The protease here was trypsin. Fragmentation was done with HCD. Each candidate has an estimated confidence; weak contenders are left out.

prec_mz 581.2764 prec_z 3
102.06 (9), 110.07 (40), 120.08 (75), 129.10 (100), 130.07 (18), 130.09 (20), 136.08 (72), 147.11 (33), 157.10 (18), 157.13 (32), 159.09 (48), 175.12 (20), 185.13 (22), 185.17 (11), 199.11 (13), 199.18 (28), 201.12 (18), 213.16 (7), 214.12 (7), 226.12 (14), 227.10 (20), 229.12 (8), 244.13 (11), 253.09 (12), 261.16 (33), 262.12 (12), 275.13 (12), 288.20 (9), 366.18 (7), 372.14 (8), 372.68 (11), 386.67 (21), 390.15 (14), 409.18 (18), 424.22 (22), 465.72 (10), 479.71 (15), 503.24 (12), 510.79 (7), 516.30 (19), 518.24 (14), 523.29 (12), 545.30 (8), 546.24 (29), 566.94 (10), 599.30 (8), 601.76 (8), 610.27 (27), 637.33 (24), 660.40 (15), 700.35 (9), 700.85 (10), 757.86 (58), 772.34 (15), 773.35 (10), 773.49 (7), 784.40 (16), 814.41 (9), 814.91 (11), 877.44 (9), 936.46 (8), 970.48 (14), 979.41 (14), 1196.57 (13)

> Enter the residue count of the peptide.
Length: 13 residues.

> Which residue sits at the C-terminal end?
Lysine, i.e. K.

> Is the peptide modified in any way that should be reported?
Yes, the peptide has carbamylation on the N-terminus.

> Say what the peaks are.
129.10 a1, 120.08 imm. F, 136.08 imm. Y, 159.09 imm. W, 110.07 imm. H, 147.11 y1, 261.16 y2, 546.24 b4, 610.27 b9++, 637.33 y5, 424.22 y3, 386.67 b6++, 227.10 PE internal, 130.09 y1-NH3, 409.18 b3, 157.10 b1, 784.40 y6, 479.71 b7++, 772.34 b6, 970.48 y7, 390.15 DHH internal, 518.24 a4, 199.11 PE-CO internal, 1196.57 y9, 262.12 FN internal, 253.09 DH internal, 275.13 HH internal, 523.29 y4, 244.13 a2, 102.06 imm. E, 214.12 NV internal

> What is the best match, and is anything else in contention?
1) [Carbamyl]-LDHHPEWFNVYNK (0.99)

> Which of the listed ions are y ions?
y1, y2, y3, y4, y5, y6, y7 and y9.

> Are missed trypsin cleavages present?
No site was missed.